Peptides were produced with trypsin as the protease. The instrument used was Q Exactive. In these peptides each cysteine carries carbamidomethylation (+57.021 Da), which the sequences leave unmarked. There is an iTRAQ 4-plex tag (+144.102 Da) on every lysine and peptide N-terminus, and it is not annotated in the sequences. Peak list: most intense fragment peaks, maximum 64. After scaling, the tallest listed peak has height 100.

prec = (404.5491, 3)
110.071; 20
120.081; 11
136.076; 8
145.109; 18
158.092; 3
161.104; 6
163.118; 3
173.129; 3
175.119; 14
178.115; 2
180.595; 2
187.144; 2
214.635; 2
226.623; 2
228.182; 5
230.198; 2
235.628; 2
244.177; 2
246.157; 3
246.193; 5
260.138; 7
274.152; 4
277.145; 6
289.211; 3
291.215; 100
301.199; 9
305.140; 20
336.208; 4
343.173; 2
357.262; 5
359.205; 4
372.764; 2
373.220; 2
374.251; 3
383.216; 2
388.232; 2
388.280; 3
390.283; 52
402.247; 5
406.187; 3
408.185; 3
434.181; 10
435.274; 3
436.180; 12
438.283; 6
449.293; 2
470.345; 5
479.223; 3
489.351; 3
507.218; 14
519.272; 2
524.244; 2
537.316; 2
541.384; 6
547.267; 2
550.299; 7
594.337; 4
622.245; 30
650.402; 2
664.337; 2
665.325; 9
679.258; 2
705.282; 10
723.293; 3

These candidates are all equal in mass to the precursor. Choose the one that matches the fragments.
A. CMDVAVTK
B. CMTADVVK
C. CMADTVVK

The answer is CMADTVVK, option C. b and y ions matched to peaks: 3 for A, 6 for B and 8 for C.

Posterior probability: 0.99
Peaks accounted for: 145.11 is cleaved tag, 277.15 is a1+, 291.22 is y1+, 305.14 is b1+, 390.28 is y2+, 408.19 is a2+, 436.18 is b2+, 479.22 is a3+, 489.35 is y3+, 507.22 is b3+, 622.25 is b4+, 705.28 is b5-H2O+, 723.29 is b5+